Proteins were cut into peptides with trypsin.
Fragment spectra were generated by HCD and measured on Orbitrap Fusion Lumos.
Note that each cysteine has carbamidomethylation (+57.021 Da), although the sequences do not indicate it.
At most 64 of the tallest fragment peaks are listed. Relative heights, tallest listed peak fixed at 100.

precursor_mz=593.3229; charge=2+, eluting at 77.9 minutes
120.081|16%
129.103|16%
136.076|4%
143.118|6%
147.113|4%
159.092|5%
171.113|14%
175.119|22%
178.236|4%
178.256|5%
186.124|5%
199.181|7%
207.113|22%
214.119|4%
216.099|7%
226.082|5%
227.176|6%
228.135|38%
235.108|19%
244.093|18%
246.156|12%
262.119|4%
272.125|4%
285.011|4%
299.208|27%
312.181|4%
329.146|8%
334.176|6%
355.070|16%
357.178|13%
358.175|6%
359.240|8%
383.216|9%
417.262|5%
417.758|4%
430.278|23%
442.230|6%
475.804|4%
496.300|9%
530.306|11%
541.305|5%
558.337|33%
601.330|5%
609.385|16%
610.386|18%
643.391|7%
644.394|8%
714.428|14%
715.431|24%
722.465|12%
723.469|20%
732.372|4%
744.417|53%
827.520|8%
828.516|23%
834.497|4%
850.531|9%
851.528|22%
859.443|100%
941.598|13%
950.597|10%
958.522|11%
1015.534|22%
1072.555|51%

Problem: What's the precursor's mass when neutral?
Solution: The m/z less the proton mass (1.00728), all multiplied by 2, is 1184.631 Da.

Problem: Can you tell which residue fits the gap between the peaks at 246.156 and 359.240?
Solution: The spacing comes out at 113.084. That corresponds to leucine or isoleucine (L/I), residue mass 113.084.

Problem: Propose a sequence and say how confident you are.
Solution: LGGVDWQALAR
Confidence in the match: 99%

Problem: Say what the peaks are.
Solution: 859.443 [y7], 744.417 [y6], 1072.555 [y10], 228.135 [b3], 558.337 [y5], 430.278 [y4], 1015.534 [y9], 175.119 [y1], 171.113 [b2], 246.156 [y2], 359.240 [y3], 329.146 [int. GGVD], 143.118 [a2], 442.230 [b5], 541.305 [y5-NH3], 159.092 [W immonium], 272.125 [int. GVD], 214.119 [int. GGV]
Probable second peptide in the scan: NELLALGNLAR, charge 2, m/z 592.34; its peaks: 244.093 [b2], 357.178 [b3], 530.306 [y5], 643.391 [y6], 714.428 [y7]